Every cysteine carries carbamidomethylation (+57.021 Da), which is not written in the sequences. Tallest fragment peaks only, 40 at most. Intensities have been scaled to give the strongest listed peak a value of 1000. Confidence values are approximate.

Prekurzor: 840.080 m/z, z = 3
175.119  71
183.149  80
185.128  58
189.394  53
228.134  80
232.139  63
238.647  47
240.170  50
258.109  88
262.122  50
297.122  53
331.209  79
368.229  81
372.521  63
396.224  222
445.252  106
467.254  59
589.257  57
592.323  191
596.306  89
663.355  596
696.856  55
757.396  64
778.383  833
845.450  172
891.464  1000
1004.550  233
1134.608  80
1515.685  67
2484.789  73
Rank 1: AGGPIAEMLDNTSQEILDAFNVGR [99%]
Modifications: none | Backbone bonds with an ion: 12 of 23 | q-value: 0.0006 | Source protein: ATP synthase subunit b (NEMVEDRAFT_v1g203782, A7RXX3) | Protein's organism: Nematostella vectensis | Measured neutral mass: 2517.218 Da | Residues whose order the peaks leave open: A1-I5, M8-E15
Annotation: 175.119 y(1) | 185.128 internal IA | 232.139 y(2) | 258.109 internal QE | 331.209 y(3) | 368.229 a(5) | 396.224 b(5) | 445.252 y(4) | 467.254 b(6) | 592.323 y(5) | 596.306 b(7) | 663.355 y(6) | 778.383 y(7) | 891.464 y(8) | 1004.550 y(9)

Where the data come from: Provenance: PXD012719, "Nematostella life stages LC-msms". Species sampled: Nematostella vectensis. Peptides were produced with trypsin as the protease. Mass spectrometer: Q Exactive. These are deconvoluted peaks, so an ion of higher charge, the precursor included, can appear at its 1+ m/z.